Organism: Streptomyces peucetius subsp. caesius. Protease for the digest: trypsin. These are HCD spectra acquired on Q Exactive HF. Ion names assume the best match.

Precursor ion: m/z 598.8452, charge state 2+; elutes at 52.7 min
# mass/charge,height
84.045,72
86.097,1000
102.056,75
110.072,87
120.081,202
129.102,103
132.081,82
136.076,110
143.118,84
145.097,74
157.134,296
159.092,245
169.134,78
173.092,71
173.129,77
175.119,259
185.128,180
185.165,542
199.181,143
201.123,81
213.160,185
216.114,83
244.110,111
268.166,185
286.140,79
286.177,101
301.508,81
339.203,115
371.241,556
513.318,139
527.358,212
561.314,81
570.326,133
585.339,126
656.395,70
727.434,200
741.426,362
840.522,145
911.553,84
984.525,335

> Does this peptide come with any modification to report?
No, none to report.

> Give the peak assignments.
* 175.119 = y1 +R
* 371.241 = y3 +PV
* 585.339 = y5 +VD
* 741.426 = y7 +GV
* 984.525 = y9 +GW
* 213.160 = b2 +LV
* 185.165 = a2
* 216.114 = GW-CO internal
* 244.110 = GW internal
* 86.097 = Imm-L/I
* 159.092 = Imm-W

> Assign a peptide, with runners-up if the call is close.
1. LVGWGVVDPVR (0.99)
Apparently also in the isolation window: ALTALAEPLGLK [z=2] - b2 185.128, b3 286.177, y5 527.358, y6 656.395, y7 727.434, y8 840.522, y9 911.553